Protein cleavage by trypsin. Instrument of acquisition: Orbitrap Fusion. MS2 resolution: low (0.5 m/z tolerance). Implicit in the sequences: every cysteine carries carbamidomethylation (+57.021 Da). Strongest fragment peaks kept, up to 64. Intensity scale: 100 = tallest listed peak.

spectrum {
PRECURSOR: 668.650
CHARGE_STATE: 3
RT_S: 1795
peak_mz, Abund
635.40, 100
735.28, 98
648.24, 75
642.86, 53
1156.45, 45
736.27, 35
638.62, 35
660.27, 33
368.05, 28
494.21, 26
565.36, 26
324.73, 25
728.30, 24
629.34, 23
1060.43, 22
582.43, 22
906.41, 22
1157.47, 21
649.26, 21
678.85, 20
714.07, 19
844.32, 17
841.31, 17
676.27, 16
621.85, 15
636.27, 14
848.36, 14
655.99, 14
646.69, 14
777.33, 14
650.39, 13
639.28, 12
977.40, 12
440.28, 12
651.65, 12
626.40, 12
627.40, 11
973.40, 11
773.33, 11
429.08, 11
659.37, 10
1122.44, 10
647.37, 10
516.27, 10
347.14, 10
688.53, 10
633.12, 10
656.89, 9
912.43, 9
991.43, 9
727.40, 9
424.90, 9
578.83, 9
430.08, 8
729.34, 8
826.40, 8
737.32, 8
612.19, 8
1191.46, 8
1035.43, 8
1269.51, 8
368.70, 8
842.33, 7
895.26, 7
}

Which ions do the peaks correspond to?
648.24: y(5); 324.73: y(5)²⁺; 735.28: y(6) +S; 848.36: y(7) +I; 424.90: y(7)²⁺; 977.40: y(8) +E; 582.43: y(10)²⁺ +AD; 638.62: y(11)²⁺ +L; 688.53: y(12)²⁺ +V; 516.27: b(5); 629.34: b(6) +I; 728.30: b(7) +V; 841.31: b(8) +L; 912.43: b(9) +A; 1156.45: b(11) +DE; 578.83: b(11)²⁺; 1269.51: b(12) +I; 635.40: b(12)²⁺; 678.85: b(13)²⁺ +S; 727.40: b(14)²⁺ +P; 612.19: b(6)-NH3; 626.40: b(12)-H2O²⁺; 826.40: b(16)-H2O²⁺; 906.41: b(17)-H2O²⁺; 649.26: y(5) isotope; 729.34: b(7) isotope; 736.27: y(6) isotope; 842.33: b(8) isotope; 1157.47: b(11) isotope

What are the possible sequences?
TNDGQIVLADEISPDTCR (confidence 99%)

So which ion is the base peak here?
The peak at m/z 635.40 is assigned to b(12)²⁺, which represents the first 12 residues (TNDGQIVLADEI), charge 2+.

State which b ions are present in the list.
b5, b6, b7, b8, b9, b11, b12, b13 and b14.

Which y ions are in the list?
y5, y6, y7, y8, y10, y11 and y12.